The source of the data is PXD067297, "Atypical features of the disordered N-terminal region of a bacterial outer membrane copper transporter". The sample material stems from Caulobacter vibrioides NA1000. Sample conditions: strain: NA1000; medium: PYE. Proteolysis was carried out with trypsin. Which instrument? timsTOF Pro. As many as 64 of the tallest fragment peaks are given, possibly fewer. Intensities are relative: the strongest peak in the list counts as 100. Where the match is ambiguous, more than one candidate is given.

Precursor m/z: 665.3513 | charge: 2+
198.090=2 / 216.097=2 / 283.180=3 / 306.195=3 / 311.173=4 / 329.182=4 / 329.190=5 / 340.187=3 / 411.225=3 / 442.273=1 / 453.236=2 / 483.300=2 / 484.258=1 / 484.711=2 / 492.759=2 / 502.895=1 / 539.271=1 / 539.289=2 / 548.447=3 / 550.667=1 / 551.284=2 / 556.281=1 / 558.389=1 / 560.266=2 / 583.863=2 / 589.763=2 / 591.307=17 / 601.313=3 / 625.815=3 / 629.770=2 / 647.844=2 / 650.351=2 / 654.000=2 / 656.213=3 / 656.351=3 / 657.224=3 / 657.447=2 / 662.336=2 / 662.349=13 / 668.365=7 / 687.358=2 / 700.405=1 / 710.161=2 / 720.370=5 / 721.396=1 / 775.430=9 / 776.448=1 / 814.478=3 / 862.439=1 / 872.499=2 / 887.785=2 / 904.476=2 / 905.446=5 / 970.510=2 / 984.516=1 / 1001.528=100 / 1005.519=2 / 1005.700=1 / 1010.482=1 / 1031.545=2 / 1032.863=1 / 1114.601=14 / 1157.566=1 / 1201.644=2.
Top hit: GASLPEIASSLER (confidence 99%)
Modifications: none
Error: -4.2 ppm
Matched intensity: 68%
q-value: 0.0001
From protein: Endolytic murein transglycosylase (mltG, A0A0H3C7B6)
Location: 74-86
Stretches of unproven order: G1-A2, S9-R13
Fragment ions: 198.090 b3-H2O, 216.097 b3, 311.173 b4-H2O, 329.182 b4, 340.187 internal LPE, 411.225 internal PEIA, 492.759 y9-NH3++, 591.307 y5, 601.313 y11++, 650.351 b7-H2O, 656.351 precursor-H2O++, 662.349 y6, 668.365 b7, 721.396 b8-H2O, 775.430 y7, 904.476 y8, 984.516 y9-NH3, 1001.528 y9, 1114.601 y10, 1201.644 y11